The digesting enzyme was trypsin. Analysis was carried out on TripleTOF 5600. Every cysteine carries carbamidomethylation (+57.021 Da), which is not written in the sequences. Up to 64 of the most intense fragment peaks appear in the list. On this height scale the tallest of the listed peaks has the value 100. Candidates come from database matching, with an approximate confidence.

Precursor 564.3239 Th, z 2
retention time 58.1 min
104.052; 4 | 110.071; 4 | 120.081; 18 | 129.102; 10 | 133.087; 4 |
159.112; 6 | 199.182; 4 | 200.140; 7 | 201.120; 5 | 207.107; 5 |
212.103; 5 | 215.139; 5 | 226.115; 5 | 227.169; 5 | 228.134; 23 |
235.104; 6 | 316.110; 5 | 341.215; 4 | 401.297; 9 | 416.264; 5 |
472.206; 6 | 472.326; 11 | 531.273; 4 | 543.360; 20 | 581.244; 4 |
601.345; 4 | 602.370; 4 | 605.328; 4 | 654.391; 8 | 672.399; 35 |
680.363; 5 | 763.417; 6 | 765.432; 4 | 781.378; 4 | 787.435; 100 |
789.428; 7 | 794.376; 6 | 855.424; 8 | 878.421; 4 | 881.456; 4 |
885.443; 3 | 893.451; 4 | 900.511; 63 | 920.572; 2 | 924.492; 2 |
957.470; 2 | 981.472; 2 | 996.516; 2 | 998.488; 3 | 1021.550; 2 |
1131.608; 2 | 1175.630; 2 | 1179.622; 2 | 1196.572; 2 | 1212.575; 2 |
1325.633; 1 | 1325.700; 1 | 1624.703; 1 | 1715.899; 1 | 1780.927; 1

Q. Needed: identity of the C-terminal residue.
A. R (arginine).

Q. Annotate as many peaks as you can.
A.
  200.140 a3
  228.134 b3
  341.215 b4
  472.326 y4
  543.360 y5
  654.391 y6-H2O
  672.399 y6
  787.435 y7
  900.511 y8

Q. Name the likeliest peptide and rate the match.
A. GGIIDEAALLR - confident, 99%

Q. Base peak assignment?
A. Identity of m/z 787.435: y7 - the last 7 residues (DEAALLR), charge 1+.

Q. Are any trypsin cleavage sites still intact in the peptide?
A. The peptide contains none.

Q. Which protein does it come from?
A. D-3-phosphoglycerate dehydrogenase (A0A8C1PC67), residues 239 to 249 (shared; other genes: 9).